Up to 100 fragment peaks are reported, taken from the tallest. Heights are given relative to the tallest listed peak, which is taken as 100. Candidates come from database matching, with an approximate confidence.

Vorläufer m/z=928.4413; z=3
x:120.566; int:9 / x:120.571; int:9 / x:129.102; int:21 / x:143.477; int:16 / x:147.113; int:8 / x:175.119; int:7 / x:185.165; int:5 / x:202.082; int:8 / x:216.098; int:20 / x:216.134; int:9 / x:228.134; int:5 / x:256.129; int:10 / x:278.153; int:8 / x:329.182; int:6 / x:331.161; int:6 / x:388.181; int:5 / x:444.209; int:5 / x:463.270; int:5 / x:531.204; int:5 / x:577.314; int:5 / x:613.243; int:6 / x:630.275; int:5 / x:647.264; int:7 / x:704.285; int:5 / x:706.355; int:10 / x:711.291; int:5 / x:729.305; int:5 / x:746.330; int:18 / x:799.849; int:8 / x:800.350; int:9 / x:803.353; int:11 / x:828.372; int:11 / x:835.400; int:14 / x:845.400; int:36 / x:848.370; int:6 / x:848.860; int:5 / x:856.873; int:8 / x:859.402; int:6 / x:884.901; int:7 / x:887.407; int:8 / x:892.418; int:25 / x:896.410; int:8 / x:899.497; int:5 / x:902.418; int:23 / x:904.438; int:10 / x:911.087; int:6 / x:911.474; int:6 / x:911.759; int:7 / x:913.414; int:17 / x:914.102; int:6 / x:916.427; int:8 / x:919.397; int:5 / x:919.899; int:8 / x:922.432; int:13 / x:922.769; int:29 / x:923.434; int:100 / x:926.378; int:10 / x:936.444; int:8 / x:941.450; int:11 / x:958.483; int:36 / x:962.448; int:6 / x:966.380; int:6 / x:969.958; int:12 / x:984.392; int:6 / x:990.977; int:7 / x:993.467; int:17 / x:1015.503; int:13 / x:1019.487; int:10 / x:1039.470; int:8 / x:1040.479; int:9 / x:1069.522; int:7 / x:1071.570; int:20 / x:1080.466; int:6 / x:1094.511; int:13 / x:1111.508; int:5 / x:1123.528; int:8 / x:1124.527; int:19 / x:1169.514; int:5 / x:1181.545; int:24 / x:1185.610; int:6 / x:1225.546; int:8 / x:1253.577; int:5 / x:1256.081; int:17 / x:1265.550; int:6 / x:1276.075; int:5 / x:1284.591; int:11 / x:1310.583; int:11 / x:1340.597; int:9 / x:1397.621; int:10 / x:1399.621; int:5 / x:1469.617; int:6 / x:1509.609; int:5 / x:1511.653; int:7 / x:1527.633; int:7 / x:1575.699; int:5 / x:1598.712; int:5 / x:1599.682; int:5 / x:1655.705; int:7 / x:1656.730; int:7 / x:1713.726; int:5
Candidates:
1. SKDSNDVVILNSNSESTTGEENK[+57.0215]MK (0.90)
Calculated mass: 2782.2927 Da
Intensity explained: 47%
Backbone bonds with an ion: 21 of 24
Protein: Condensin complex subunit capg-1 (capg-1, G5EFJ4)
Observed mass: 2782.302 Da
Stretches of unproven order: S1-K2, S4-D6
Fragment matches: y1-H2O+ (129.102); y1+ (147.113); int(SN) (202.082); b2+ (216.134); int(LN) (228.134); y2+ (278.153); b3+ (331.161); y3+ (463.270); y4+ (577.314); b6+ (647.264); y5+ (706.355); b7-NH3+ (729.305); b7+ (746.330); y14++ (799.849); y14++ iso1 (800.350); b8-NH3+ (828.372); y6+ (835.400); b8+ (845.400); y15++ (856.873); b17-NH3++ (887.407); y7+ (892.418); y16++ (913.414); precursor-H2O+++ (922.432); precursor-NH3+++ (922.769); b9-NH3+ (941.450); b9+ (958.483); y17++ (969.958); y8+ (993.467); y18++ (1019.487); b20++ (1039.470); b10+ (1071.570); y9+ (1094.511); y10+ (1181.545); b11+ (1185.610); b23++ (1253.577); y23-NH3++ (1276.075); y23++ (1284.591); y11+ (1310.583); y12+ (1397.621); y13+ (1511.653)

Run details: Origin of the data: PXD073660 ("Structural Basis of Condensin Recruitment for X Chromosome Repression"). Biological source: Caenorhabditis elegans. Recorded for this sample: treatment: BS3 cross-linking; dose: 0.5 mM BS3; extract: in-gel trypsin digest of cross-linked bands. The digesting enzyme was trypsin. The mass spectrometer was Orbitrap Ascend.